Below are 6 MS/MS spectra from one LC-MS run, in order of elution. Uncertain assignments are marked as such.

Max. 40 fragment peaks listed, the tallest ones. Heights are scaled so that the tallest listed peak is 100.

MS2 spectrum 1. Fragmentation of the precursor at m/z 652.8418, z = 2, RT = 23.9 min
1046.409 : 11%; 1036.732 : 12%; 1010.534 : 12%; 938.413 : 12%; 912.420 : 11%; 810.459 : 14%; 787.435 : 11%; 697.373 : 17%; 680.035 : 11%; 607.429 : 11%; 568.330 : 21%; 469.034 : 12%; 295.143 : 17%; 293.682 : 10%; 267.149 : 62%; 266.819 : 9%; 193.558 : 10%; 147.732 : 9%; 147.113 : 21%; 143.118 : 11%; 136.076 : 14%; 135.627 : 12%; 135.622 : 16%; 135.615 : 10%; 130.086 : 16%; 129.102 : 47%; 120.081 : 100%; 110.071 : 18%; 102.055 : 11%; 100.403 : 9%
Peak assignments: 147.113: y1 +K, 568.330: y4 +QRH, 697.373: y5 +E, 810.459: y6 +L, 1010.534: y8 +EA, 295.143: b2 +FF, 129.102: y1-H2O, 130.086: y1-NH3, 267.149: a2, 102.055: immonium E, 110.071: immonium H, 120.081: immonium F
Proposed peptide: FFEALEQRHK
Probability correct: 99%
Theoretical neutral mass: 1303.6673 Da
Precursor mass error: +1.3 ppm
Cleavages seen: 5 of 9

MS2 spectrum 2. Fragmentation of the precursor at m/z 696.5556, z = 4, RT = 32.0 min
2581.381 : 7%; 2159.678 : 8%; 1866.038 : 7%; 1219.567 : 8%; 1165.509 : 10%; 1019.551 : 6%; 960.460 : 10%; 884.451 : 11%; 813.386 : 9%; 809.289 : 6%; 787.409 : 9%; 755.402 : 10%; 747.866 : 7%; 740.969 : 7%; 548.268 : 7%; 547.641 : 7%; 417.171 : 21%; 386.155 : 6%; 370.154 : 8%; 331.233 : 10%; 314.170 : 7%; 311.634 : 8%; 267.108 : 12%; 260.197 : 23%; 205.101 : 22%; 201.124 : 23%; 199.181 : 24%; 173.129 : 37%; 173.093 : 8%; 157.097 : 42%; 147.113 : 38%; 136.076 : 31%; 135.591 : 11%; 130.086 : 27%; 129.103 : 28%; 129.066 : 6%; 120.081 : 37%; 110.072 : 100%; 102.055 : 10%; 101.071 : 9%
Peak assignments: 147.113: y1 +K, 260.197: y2 +I, 331.233: y3 +A, 755.402: y7, 884.451: y8 +E, 747.866: y14²⁺, 813.386: y15²⁺ +M, 370.154: b3 +TMH, 129.103: y1-H2O, 130.086: y1-NH3, 417.171: b7-H2O²⁺, 205.101: a2, 267.108: int HE, 101.071: immonium Q, 102.055: immonium E, 110.072: immonium H, 120.081: immonium F
Proposed peptide: TMHEHSQFC(+57.02)MSGDHTLEGTEHAIK
Probability correct: 90%
Theoretical neutral mass: 2782.1898 Da
Precursor mass error: +1.3 ppm
Cleavages seen: 8 of 23

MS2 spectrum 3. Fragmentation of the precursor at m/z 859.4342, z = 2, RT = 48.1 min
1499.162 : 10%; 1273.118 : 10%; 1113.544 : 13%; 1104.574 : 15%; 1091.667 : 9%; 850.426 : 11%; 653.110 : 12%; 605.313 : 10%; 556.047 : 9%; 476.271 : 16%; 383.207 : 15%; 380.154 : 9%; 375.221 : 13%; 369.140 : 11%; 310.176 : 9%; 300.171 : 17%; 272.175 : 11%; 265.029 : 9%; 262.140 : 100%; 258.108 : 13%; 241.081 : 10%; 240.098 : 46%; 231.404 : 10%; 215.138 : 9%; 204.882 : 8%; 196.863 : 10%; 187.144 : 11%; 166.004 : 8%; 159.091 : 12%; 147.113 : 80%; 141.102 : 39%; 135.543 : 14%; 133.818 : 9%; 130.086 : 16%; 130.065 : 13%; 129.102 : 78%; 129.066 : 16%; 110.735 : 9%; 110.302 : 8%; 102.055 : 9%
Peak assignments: 147.113: y1 +K, 262.140: y2 +D, 375.221: y3 +I, 476.271: y4 +T, 605.313: y5 +E, 258.108: b2 +EQ, 1113.544: b9, 129.102: y1-H2O, 130.086: y1-NH3, 240.098: b2-H2O, 241.081: b2-NH3, 369.140: b3-H2O, 102.055: a1, 850.426: p-H2O²⁺, 187.144: int TI-CO, 215.138: int TI
Proposed peptide: EQELERTVQETIDK
Probability correct: 90%
Theoretical neutral mass: 1716.8530 Da
Precursor mass error: +0.5 ppm
Cleavages seen: 6 of 13

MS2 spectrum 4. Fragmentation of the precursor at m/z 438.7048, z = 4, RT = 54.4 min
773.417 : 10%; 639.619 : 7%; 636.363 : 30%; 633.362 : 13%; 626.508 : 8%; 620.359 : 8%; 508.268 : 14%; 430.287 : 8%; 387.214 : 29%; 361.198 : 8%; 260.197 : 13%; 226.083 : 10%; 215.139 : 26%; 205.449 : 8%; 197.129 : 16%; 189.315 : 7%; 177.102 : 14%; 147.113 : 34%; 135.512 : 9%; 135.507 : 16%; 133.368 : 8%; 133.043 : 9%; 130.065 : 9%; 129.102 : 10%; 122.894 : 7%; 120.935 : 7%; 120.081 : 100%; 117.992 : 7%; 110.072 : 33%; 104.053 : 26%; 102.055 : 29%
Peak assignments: 147.113: y1 +K, 636.363: y4 +FWR, 773.417: y5 +H, 387.214: y5²⁺, 129.102: y1-H2O, 226.083: b2-H2O, 102.055: a1, 110.072: immonium H, 120.081: immonium F, 133.043: immonium C(cam)
Proposed peptide: ENC(+57.02)EGFELHFWRK
Probability correct: 90%
Theoretical neutral mass: 1750.7886 Da
Precursor mass error: +0.9 ppm
Cleavages seen: 3 of 12

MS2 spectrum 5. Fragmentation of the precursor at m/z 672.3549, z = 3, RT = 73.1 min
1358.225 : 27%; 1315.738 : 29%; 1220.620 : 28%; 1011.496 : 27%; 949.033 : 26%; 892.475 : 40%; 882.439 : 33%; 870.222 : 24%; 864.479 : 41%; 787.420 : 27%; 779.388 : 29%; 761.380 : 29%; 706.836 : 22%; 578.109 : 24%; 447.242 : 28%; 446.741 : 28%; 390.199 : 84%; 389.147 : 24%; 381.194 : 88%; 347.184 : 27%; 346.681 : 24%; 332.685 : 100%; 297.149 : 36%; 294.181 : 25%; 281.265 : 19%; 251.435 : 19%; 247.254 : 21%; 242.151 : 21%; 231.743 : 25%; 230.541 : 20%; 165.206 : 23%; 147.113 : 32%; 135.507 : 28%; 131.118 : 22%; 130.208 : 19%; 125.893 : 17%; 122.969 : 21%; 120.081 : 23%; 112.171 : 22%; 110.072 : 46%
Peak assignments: 147.113: y1 +K, 294.181: y2 +F, 882.439: y7, 297.149: b5²⁺, 346.681: b6²⁺ +V, 779.388: b7 +S, 390.199: b7²⁺, 892.475: b8 +L, 446.741: b8²⁺, 761.380: b7-H2O, 381.194: b7-H2O²⁺, 864.479: a8, 242.151: int LQ, 389.147: int C(+57.02)ID, 110.072: immonium H, 120.081: immonium F, 447.242: b8²⁺ M+1
Proposed peptide: HARNNVSLLQSC(+57.02)IDLFK
Probability correct: 90%
Theoretical neutral mass: 2014.0418 Da
Precursor mass error: +0.5 ppm
Cleavages seen: 7 of 16

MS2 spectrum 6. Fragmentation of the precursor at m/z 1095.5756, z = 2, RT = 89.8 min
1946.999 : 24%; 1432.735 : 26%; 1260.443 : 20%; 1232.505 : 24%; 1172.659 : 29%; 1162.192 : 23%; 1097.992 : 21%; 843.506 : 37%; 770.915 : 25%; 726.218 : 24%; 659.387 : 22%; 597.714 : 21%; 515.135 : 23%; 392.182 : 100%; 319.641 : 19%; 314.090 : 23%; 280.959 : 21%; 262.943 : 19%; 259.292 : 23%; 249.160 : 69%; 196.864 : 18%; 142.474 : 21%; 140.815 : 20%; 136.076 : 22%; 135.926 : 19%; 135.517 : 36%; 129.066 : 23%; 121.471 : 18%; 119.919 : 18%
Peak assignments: 659.387: y5, 843.506: y7 +AL, 1172.659: y10 +ITD, 392.182: b3 +LYD, 249.160: a2, 136.076: immonium Y
Proposed peptide: LYDIEQQQITDALENIRK
Probability correct: 60%

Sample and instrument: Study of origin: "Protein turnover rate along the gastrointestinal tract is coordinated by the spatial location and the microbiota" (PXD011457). The sample analysed here came from Mus musculus. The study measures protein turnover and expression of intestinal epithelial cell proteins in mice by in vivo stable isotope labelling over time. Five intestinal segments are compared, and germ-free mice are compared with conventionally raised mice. Conditions of this sample: fraction: SAX fraction pH 3. Digestion of the proteins employed trypsin. Fragmentation technique: HCD.